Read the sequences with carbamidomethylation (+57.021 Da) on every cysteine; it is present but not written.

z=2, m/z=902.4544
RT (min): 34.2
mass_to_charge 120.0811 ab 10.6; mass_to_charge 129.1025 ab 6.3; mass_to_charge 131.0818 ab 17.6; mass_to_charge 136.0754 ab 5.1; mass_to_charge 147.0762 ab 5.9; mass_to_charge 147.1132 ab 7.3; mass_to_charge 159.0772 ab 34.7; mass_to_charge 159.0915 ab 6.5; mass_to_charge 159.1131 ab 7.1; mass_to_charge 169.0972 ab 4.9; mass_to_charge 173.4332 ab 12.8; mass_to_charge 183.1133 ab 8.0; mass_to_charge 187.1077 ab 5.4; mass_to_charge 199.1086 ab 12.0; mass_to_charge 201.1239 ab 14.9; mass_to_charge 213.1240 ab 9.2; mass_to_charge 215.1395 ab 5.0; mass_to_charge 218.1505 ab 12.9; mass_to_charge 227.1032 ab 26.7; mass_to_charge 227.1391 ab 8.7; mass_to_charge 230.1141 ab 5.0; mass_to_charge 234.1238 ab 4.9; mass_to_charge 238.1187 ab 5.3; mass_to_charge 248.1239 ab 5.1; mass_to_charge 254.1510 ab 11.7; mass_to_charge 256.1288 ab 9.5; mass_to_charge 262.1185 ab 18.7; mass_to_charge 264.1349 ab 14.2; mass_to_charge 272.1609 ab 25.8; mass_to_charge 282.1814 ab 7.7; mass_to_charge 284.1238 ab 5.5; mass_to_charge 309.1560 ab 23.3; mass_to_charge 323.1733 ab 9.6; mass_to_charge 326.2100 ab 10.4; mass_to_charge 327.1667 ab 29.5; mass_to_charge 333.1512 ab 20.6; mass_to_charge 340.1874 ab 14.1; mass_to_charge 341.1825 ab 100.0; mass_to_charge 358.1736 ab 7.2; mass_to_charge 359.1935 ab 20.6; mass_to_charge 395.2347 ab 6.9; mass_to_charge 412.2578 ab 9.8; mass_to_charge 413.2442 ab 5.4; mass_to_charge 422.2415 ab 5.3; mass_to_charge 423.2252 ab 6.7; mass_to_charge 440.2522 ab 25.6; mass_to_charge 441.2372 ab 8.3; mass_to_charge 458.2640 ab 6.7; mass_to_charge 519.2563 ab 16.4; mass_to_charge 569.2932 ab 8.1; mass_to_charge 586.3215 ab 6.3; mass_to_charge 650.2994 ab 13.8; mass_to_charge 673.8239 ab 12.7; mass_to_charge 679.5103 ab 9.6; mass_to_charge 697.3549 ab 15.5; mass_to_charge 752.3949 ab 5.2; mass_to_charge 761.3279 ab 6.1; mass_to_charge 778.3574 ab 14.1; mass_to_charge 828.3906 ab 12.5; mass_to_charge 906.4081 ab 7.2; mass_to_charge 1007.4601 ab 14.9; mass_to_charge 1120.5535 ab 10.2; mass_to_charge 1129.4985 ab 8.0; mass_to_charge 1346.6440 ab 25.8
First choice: SALSVPELTQQMWDAK, probability 0.99
Modifications: none; Molecular formula: C79H126N20O26S; Precursor neutral mass: 1802.894 Da; Peptide ends: one end was not made by the enzyme; Stretches of unproven order: S1-A2, P6-E7, W13-D14
Matched peaks:
129.1025  y1-H2O+
131.0818  a2+
147.1132  y1+
159.0772  b2+
159.0915  Imm-W
159.1131  int(SV-CO)
169.0972  int(SV-H2O)
187.1077  int(SV)
199.1086  int(PE-CO)
201.1239  y2-NH3+
215.1395  int(LT)
218.1505  y2+
227.1032  int(PE)
230.1141  int(TQ)
254.1510  b3-H2O+
272.1609  b3+
340.1874  int(PEL)
341.1825  b4-H2O+
358.1736  int(TQQ)
359.1935  b4+
440.2522  b5-H2O+
441.2372  int(PELT)
458.2640  b5+
519.2563  y4+
569.2932  int(PELTQ)
650.2994  y5+
673.8239  y11++
697.3549  int(PELTQQ)
761.3279  y6-NH3+
778.3574  y6+
906.4081  y7+
1007.4601  y8+
1120.5535  y9+
1346.6440  y11+

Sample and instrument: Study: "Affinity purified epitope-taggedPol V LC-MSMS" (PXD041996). This one is from Arabidopsis thaliana. Experimental condition: strain: T87 cell line; material: cultured cells; genotype: stably expressing 3xFLAG-10xHis-NRPE1 and GFP; extract: anti-FLAG affinity purified Pol V complex; medium: JPL3 medium. Enzymatic digestion was performed using trypsin. Note that the data were acquired on Q Exactive with HCD fragmentation.